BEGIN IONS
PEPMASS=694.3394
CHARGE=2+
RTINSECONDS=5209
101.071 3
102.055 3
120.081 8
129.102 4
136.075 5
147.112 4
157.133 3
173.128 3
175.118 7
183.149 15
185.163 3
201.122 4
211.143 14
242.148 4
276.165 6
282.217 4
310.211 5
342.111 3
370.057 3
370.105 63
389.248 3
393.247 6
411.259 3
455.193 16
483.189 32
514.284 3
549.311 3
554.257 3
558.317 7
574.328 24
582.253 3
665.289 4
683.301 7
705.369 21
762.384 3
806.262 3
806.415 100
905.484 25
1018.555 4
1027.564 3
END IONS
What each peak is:
175.118	y1
276.165	y2
389.248	y3
574.328	y5
705.369	y6
806.415	y7
905.484	y8
1018.555	y9
558.317	y10²⁺
370.105	b3
483.189	b4
582.253	b5
683.301	b6
549.311	y10-H2O²⁺
665.289	b6-H2O
342.111	a3
455.193	a4
554.257	a5
173.128	internal VT-CO
183.149	internal PL-CO
201.122	internal VT
211.143	internal PL
242.148	internal QI
310.211	internal PLV
411.259	internal PLVT
101.071	imm Q
102.055	imm E
Match: C[Pyro-carbamidomethyl]EPLVTMGQITR (confidence 75%)

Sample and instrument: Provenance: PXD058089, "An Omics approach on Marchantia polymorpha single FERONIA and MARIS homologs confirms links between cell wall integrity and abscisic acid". The biological material was derived from Marchantia polymorpha. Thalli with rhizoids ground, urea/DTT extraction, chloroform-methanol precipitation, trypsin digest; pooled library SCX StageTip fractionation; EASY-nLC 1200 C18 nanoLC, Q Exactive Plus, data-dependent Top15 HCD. Experimental condition: run type: fraction series; material: thallus with rhizoids; pooled conditions: Tak-1, Tak-2, Mpfer-1, Mpmri-1; extract: strong cation exchange fractionation; fraction: SCX fraction 5. The digesting enzyme was trypsin. Instrument: Q Exactive Plus, HCD.